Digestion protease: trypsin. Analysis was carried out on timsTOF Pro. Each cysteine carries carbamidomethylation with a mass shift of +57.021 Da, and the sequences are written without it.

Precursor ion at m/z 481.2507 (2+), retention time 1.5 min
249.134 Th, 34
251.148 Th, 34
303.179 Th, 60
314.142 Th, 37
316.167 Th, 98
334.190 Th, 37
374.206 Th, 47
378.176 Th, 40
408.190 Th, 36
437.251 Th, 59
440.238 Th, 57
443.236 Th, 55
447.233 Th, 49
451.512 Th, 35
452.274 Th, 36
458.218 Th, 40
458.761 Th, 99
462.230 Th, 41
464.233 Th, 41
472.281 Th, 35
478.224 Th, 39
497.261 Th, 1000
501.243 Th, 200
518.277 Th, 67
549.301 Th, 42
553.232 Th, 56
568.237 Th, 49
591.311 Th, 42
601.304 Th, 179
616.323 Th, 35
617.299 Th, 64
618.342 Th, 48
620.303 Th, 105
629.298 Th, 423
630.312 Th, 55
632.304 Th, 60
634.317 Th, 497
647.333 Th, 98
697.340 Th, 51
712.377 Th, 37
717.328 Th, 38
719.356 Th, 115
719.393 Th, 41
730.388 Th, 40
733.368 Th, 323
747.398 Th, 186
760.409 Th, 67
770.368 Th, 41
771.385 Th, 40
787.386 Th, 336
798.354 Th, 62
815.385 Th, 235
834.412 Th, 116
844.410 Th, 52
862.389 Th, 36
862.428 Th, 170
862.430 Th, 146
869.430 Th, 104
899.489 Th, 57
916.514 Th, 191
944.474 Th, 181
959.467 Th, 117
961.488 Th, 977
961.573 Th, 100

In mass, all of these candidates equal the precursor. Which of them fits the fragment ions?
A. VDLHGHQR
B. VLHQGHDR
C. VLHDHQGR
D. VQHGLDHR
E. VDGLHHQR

A, i.e. VDLHGHQR. Matching the b and y ions to the spectrum gives 9 for A, 2 for B, 4 for C, 2 for D and 6 for E.

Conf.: secure, 99%
What each peak is: 249.13: y4 2+ | 303.18: y2 | 374.21: y6 2+ | 440.24: y3 | 447.23: b4-H2O | 497.26: y4 | 617.30: y5-NH3 | 634.32: y5 | 730.39: y6-NH3 | 747.40: y6 | 770.37: b7-NH3 | 787.39: b7 | 844.41: y7-H2O | 862.43: y7